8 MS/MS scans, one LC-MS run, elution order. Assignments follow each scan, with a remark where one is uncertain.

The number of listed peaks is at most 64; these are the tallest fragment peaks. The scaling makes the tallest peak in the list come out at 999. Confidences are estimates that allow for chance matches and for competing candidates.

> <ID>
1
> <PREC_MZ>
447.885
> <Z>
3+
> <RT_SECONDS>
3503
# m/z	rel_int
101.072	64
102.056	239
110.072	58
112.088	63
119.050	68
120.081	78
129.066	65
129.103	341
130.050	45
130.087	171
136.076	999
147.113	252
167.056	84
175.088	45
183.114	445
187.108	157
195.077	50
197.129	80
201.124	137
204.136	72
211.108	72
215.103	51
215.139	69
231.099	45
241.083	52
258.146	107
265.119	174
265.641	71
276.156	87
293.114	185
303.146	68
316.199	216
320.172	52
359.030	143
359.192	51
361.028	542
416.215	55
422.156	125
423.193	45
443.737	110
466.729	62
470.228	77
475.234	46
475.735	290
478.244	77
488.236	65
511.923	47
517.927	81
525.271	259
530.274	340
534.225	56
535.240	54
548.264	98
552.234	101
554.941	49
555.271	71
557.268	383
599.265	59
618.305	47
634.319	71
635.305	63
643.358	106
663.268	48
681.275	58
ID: EVYRLEEM[Oxidation]EK
P(correct): 99%
Could also be: nothing close
Mods: oxidation on M8
Matched intensity: 55%
Organism: Homo sapiens
Marked peaks: 136.08 -> immonium Y | 557.27 -> y_8²⁺ | 129.10 -> y_1-H2O | 530.27 -> b_4-H2O | 475.74 -> y_7²⁺ | 525.27 -> y_8-CH4SO²⁺ | 147.11 -> y_1 | 102.06 -> a_1 | 130.09 -> y_1-NH3 | 201.12 -> a_2 | 443.74 -> y_7-CH4SO²⁺ | 258.15 -> y_2-H2O | 643.36 -> b_5-H2O | 552.23 -> y_4 | 548.26 -> y_8-H2O²⁺ | 276.16 -> y_2 | 211.11 -> b_2-H2O | 265.64 -> b_4-H2O²⁺ | 488.24 -> y_4-CH4SO | 112.09 -> immonium R-NH3 | 466.73 -> y_7-H2O²⁺ | 681.28 -> y_5 | 534.23 -> y_4-H2O | 320.17 -> internal-YR | 359.19 -> y_3-CH4SO | 663.27 -> y_5-H2O | 423.19 -> y_3

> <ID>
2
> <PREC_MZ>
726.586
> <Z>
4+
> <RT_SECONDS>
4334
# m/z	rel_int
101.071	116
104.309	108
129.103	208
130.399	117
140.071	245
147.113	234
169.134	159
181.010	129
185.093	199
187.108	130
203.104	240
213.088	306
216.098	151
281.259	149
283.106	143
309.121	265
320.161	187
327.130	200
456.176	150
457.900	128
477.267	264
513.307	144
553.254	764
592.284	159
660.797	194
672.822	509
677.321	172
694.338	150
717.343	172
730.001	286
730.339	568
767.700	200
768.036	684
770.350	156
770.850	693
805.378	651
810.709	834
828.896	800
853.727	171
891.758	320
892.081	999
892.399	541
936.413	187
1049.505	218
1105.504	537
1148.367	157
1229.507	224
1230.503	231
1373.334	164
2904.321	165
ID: ETNEELRC[Carbamidomethyl]SQVQQDHLN[Deamidated]QTDASATK
P(correct): 70%
Could also be: ETNEELRC[Carbamidomethyl]SQVQQDHLNQ[Deamidated]TDASATK (confidence 20%)
Organism: Homo sapiens
Marked peaks, assuming the first: 810.71 -> y_21³⁺ | 828.90 -> y_15²⁺ | 770.85 -> y_14-NH3²⁺ | 730.34 -> y_19³⁺ isotope | 891.76 -> y_23³⁺ | 213.09 -> b_2-H2O | 730.00 -> y_19³⁺ | 477.27 -> y_5 | 203.10 -> a_2 | 147.11 -> y_1 | 1230.50 -> b_10-NH3 | 1229.51 -> b_10-H2O | 1049.51 -> y_10 | 129.10 -> y_1-H2O | 767.70 -> y_20³⁺ | 327.13 -> b_3-H2O | 936.41 -> y_9 | 853.73 -> y_22³⁺ | 592.28 -> y_6 | 770.35 -> y_14-H2O²⁺ | 456.18 -> b_4-H2O | 101.07 -> immonium Q

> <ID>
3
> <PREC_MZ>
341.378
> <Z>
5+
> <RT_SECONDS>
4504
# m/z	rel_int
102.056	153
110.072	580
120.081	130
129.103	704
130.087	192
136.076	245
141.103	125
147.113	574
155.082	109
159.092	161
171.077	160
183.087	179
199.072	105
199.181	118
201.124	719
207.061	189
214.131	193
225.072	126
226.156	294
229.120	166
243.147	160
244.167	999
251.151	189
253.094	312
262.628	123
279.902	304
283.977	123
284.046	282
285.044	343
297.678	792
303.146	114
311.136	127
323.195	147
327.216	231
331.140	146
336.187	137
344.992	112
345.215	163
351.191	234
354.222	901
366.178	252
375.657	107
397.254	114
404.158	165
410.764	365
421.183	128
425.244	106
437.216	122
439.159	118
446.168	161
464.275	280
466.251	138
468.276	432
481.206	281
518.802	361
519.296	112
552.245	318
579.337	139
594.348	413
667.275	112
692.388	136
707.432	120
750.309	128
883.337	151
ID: DLHDAN[Deamidated]TDLIGRHPK
P(correct): 99%
Could also be: nothing close
Mods: deamidation on N6
Matched intensity: 67%
Organism: Homo sapiens
Marked peaks: 244.17 -> y_2 | 354.22 -> y_6²⁺ | 297.68 -> y_5²⁺ | 201.12 -> a_2 | 129.10 -> y_1-H2O | 110.07 -> immonium H | 147.11 -> y_1 | 468.28 -> y_8²⁺ | 594.35 -> y_5 | 410.76 -> y_7²⁺ | 518.80 -> y_9²⁺ | 552.25 -> b_5 | 253.09 -> internal-HD | 226.16 -> y_2-H2O | 481.21 -> b_4 | 464.28 -> internal-IGRH | 366.18 -> b_3 | 351.19 -> internal-GRH | 327.22 -> internal-IGR | 214.13 -> internal-GR | 130.09 -> y_1-NH3 | 251.15 -> internal-LH | 229.12 -> b_2 | 883.34 -> b_8 | 750.31 -> b_7-H2O | 437.22 -> internal-LHDA | 707.43 -> y_6 | 439.16 -> internal-HDAN[Deamidated] | 667.28 -> b_6 | 375.66 -> b_7-H2O²⁺

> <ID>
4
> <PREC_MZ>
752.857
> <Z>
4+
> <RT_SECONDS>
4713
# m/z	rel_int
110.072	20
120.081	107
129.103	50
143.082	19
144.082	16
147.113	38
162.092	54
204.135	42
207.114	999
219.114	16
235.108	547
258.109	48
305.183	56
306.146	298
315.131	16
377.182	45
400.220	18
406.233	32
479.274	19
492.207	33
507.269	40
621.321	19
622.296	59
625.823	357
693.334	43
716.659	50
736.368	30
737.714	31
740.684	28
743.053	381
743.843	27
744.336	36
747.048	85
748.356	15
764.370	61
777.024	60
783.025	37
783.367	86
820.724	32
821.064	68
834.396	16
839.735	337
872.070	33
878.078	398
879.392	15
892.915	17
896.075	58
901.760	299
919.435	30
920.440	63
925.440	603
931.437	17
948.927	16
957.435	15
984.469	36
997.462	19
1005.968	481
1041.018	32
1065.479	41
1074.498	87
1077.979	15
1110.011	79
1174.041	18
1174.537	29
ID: SFAAN[Deamidated]GIQAHPESSTGSDARTTAESQTTGK
P(correct): 90%
Could also be: SFAANGIQAHPESSTGSDARTTAESQTTGK with an M+1 precursor (confidence 5%)
Mods: deamidation on N5
Matched intensity: 81%
Organism: Homo sapiens
Marked peaks, assuming the first: 207.11 -> a_2 | 925.44 -> y_28³⁺ | 235.11 -> b_2 | 1005.97 -> y_20²⁺ | 878.08 -> y_26³⁺ | 625.82 -> y_12²⁺ | 839.74 -> y_25³⁺ | 901.76 -> y_27³⁺ | 306.15 -> b_3 | 120.08 -> immonium F | 1074.50 -> y_21²⁺ | 783.37 -> y_23³⁺ isotope | 1110.01 -> y_22²⁺ | 821.06 -> y_24³⁺ isotope | 305.18 -> y_3 | 716.66 -> y_21³⁺ | 129.10 -> y_1-H2O | 258.11 -> internal-AAN[Deamidated] | 377.18 -> b_4 | 204.14 -> y_2 | 1065.48 -> y_21-H2O²⁺ | 147.11 -> y_1 | 783.03 -> y_23³⁺ | 492.21 -> b_5 | 406.23 -> y_4 | 820.72 -> y_24³⁺ | 1174.54 -> y_23²⁺ isotope | 110.07 -> immonium H | 997.46 -> y_20-NH3²⁺ | 621.32 -> y_6 | 143.08 -> internal-AA | 1174.04 -> y_23²⁺ | 892.92 -> y_18²⁺ | 219.11 -> internal-FA | 948.93 -> y_19-NH3²⁺ | 315.13 -> internal-AAN[Deamidated]G | 957.44 -> y_19²⁺ | 748.36 -> parent-H2O⁴⁺

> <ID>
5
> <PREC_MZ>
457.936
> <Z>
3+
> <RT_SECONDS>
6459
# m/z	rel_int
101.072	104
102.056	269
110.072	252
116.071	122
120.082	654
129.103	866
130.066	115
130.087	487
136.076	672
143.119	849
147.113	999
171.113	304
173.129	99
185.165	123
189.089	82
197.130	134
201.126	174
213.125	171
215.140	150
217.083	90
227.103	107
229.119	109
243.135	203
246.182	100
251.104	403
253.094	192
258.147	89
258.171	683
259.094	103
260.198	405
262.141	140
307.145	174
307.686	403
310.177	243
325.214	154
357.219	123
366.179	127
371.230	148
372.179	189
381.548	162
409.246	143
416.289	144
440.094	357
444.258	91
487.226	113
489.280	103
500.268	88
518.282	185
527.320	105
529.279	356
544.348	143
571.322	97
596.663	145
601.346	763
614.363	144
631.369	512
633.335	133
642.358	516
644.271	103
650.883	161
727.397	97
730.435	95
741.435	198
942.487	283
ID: AVSRDIVLEEIK
P(correct): 99%
Could also be: nothing close
Mods: none
Matched intensity: 47%
Organism: Homo sapiens
Marked peaks: 147.11 -> y_1 | 129.10 -> y_1-H2O | 143.12 -> a_2 | 601.35 -> y_10²⁺ | 642.36 -> b_6 | 631.37 -> y_5 | 130.09 -> y_1-NH3 | 260.20 -> y_2 | 529.28 -> b_5 | 171.11 -> b_2 | 102.06 -> immonium E | 741.44 -> b_7 | 372.18 -> internal-LEE | 518.28 -> y_4 | 650.88 -> y_11²⁺ | 371.23 -> y_3-H2O | 614.36 -> a_6 | 730.44 -> y_6 | 258.15 -> b_3 | 500.27 -> y_4-H2O

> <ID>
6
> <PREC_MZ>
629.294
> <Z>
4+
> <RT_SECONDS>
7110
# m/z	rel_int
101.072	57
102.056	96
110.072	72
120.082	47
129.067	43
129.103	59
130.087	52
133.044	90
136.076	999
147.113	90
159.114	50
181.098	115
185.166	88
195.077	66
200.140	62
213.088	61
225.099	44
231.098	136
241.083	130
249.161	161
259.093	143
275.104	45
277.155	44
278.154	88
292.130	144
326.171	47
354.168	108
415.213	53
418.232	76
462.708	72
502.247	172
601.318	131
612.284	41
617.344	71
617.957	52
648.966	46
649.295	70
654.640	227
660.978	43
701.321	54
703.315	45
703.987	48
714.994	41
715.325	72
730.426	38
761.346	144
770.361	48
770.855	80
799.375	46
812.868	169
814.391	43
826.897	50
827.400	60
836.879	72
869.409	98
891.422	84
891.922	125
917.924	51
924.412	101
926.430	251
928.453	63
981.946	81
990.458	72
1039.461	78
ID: EELYQNLTREQADYC[Carbamidomethyl]VSHMK
P(correct): 99%
Could also be: nothing close
Mods: carbamidomethylation on C15
Matched intensity: 66%
Organism: Homo sapiens
Marked peaks: 136.08 -> immonium Y | 926.43 -> y_15²⁺ | 502.25 -> y_4 | 812.87 -> y_13²⁺ | 249.16 -> internal-LY-CO | 761.35 -> y_6 | 292.13 -> internal-YQ | 259.09 -> b_2 | 231.10 -> a_2 | 601.32 -> y_5 | 241.08 -> b_2-H2O | 354.17 -> b_3-H2O | 924.41 -> y_7 | 869.41 -> y_14²⁺ | 102.06 -> a_1 | 133.04 -> immonium C(cam) | 147.11 -> y_1 | 278.15 -> y_2 | 981.95 -> y_16-NH3²⁺ | 110.07 -> immonium H | 462.71 -> y_7²⁺ | 990.46 -> y_16²⁺ | 715.33 -> y_17³⁺ isotope | 129.10 -> y_1-H2O | 101.07 -> immonium Q | 415.21 -> y_3 | 617.96 -> y_15³⁺ | 130.09 -> y_1-NH3 | 917.92 -> y_15-NH3²⁺ | 225.10 -> internal-SH | 277.16 -> internal-LY | 714.99 -> y_17³⁺

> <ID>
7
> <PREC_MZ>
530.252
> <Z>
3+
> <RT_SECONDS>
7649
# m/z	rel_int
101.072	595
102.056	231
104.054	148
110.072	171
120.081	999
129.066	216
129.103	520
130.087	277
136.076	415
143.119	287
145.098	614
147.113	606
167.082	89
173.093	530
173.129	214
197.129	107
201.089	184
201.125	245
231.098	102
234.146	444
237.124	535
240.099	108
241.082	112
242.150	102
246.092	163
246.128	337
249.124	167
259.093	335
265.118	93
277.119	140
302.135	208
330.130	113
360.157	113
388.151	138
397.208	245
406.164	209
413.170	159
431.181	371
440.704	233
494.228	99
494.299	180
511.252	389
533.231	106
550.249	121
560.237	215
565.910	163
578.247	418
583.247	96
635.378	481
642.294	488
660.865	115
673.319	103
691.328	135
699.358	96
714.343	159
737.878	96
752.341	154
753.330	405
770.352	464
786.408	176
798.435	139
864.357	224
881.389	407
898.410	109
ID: TAEEFLQQMNYSK
P(correct): 99%
Could also be: nothing close
Mods: none
Matched intensity: 72%
Organism: Homo sapiens
Marked peaks: 120.08 -> immonium F | 145.10 -> a_2 | 147.11 -> y_1 | 101.07 -> immonium Q | 173.09 -> b_2 | 129.10 -> y_1-H2O | 642.29 -> y_5 | 770.35 -> y_6 | 234.15 -> y_2 | 578.25 -> b_5 | 136.08 -> immonium Y | 881.39 -> y_7-NH3 | 753.33 -> y_6-NH3 | 511.25 -> y_4 | 431.18 -> b_4 | 259.09 -> internal-EE | 130.09 -> y_1-NH3 | 397.21 -> y_3 | 440.70 -> y_7-H2O²⁺ | 102.06 -> immonium E | 560.24 -> b_5-H2O | 406.16 -> internal-EEF | 302.14 -> b_3 | 201.09 -> internal-AE | 249.12 -> internal-EF-CO | 246.09 -> internal-MN | 413.17 -> b_4-H2O | 752.34 -> y_6-H2O | 104.05 -> immonium M | 277.12 -> internal-EF | 388.15 -> internal-EEF-H2O | 691.33 -> b_6 | 550.25 -> a_5 | 330.13 -> internal-AEE | 241.08 -> internal-EE-H2O | 898.41 -> y_7 | 673.32 -> b_6-H2O | 242.15 -> internal-LQ | 231.10 -> internal-EE-CO | 494.23 -> y_4-NH3

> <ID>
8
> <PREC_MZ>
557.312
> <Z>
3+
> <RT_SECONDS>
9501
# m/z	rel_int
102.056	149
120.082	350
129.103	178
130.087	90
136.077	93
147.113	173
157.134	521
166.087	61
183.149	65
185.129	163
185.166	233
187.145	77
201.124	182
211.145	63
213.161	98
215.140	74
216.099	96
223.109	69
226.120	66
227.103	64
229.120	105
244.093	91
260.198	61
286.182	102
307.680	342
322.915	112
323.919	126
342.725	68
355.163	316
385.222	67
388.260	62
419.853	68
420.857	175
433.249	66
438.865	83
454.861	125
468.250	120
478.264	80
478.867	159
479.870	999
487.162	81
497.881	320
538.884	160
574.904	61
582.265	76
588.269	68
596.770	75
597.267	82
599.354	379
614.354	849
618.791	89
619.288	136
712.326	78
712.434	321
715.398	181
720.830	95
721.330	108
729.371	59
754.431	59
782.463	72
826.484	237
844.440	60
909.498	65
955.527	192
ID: DLRTLLNETPEQIK
P(correct): 99%
Could also be: nothing close
Mods: none
Matched intensity: 41%
Organism: Homo sapiens
Marked peaks: 614.35 -> y_5 | 599.35 -> b_5 | 307.68 -> y_5²⁺ | 712.43 -> b_6 | 355.16 -> internal-PEQ | 826.48 -> b_7 | 955.53 -> b_8 | 201.12 -> a_2 | 715.40 -> y_6 | 129.10 -> y_1-H2O | 147.11 -> y_1 | 102.06 -> immonium E | 468.25 -> internal-PEQI | 229.12 -> b_2 | 130.09 -> y_1-NH3 | 478.26 -> b_8²⁺ | 385.22 -> b_3 | 388.26 -> y_3 | 260.20 -> y_2 | 844.44 -> y_7

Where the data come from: This sample is of Homo sapiens origin. Sample conditions: material: colorectal tissue, microdissected cells (FFPE); clinical group: adenoma. Peptides were produced with trypsin as the protease. MS/MS fragmentation: HCD.